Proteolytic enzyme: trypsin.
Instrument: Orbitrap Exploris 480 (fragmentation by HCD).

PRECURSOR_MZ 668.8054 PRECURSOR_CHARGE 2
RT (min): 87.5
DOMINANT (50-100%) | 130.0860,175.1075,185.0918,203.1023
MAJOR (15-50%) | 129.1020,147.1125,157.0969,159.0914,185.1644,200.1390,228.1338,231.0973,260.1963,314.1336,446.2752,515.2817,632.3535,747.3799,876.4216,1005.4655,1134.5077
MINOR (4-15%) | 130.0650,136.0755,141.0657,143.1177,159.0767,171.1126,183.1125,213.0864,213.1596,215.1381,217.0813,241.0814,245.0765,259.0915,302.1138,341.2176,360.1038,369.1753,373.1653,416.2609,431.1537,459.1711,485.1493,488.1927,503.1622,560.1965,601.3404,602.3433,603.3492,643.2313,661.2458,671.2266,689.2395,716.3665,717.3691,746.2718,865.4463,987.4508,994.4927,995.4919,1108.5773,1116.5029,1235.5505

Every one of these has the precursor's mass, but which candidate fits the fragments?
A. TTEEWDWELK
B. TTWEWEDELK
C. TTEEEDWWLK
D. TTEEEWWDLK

Option: C; peptide: TTEEEDWWLK. Matches (b and y ions) = 7 for A, 5 for B, 10 for C and 8 for D.

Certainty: confident, 99%
Fragment assignments: 147.1125 is y1 | 260.1963 is y2 | 446.2752 is y3 | 632.3535 is y4 | 747.3799 is y5 | 876.4216 is y6 | 1005.4655 is y7 | 1134.5077 is y8 | 1235.5505 is y9 | 203.1023 is b2 | 129.1020 is y1-H2O | 130.0860 is y1-NH3 | 987.4508 is y7-H2O | 1116.5029 is y8-H2O | 185.0918 is b2-H2O | 314.1336 is b3-H2O | 175.1075 is a2 | 213.0864 is int(TE-H2O) | 217.0813 is int(ED-CO) | 231.0973 is int(TE) | 241.0814 is int(EE-H2O) | 245.0765 is int(ED) | 259.0915 is int(EE) | 302.1138 is int(DW) | 373.1653 is int(WW) | 431.1537 is int(EDW) | 488.1927 is int(DWW) | 503.1622 is int(EEED) | 560.1965 is int(EEDW) | 159.0914 is immonium W